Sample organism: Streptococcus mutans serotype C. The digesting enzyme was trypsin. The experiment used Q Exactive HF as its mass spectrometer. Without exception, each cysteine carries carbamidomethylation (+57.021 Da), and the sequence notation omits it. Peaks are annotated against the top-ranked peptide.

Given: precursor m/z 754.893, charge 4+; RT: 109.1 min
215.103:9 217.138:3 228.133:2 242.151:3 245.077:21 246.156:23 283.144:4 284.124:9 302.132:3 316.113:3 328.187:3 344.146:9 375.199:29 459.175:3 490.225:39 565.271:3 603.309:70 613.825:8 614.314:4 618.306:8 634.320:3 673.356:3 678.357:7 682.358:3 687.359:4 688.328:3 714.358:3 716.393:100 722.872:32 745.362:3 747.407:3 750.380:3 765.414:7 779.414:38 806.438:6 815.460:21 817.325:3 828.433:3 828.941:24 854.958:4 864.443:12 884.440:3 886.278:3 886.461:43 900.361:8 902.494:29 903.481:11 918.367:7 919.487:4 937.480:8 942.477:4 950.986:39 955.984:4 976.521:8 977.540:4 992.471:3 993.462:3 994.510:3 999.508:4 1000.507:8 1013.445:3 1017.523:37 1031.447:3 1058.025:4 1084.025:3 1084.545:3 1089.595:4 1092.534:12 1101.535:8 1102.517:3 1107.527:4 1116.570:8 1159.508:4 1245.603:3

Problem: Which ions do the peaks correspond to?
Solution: 246.156 is y2 +AR, 375.199 is y3 +E, 490.225 is y4 +D, 603.309 is y5 +I, 716.393 is y6 +L, 815.460 is y7 +V, 902.494 is y8 +S, 1017.523 is y9 +D, 999.508 is b8, 613.825 is b10 2+ +LN, 687.359 is b11 2+ +F, 722.872 is b12 2+ +A, 779.414 is b13 2+ +L, 828.941 is b14 2+ +V, 886.461 is b15 2+ +D, 950.986 is b16 2+ +E, 634.320 is b16 3+, 1000.507 is b17 2+ +V, 1058.025 is b18 2+ +D, 1101.535 is b19 2+ +S, 614.314 is y11-H2O 2+, 884.440 is b7-H2O, 678.357 is b11-H2O 2+, 714.358 is b12-NH3 2+, 942.477 is b16-NH3 2+, 1092.534 is b19-H2O 2+, 750.380 is parent-H2O 4+, 215.103 is int VD, 228.133 is int VQ, 245.077 is int DE, 316.113 is int DEA, 328.187 is int LVD, 344.146 is int VDE, 459.175 is int DEVD

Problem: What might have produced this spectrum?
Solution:
#1 KENM[Oxidation]VQRPLNFALVDEVDSVLIDEAR	very strong

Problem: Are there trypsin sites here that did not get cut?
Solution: Cleavage was missed after K1, for a total of 1.

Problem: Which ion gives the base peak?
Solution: m/z 716.393 is identified as y6, representing the last 6 residues (LIDEAR), charge 1+.

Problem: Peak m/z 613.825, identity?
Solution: You are looking at b10 2+ at m/z 613.825, which corresponds to the first 10 residues (KENMVQRPLN), charge 2+.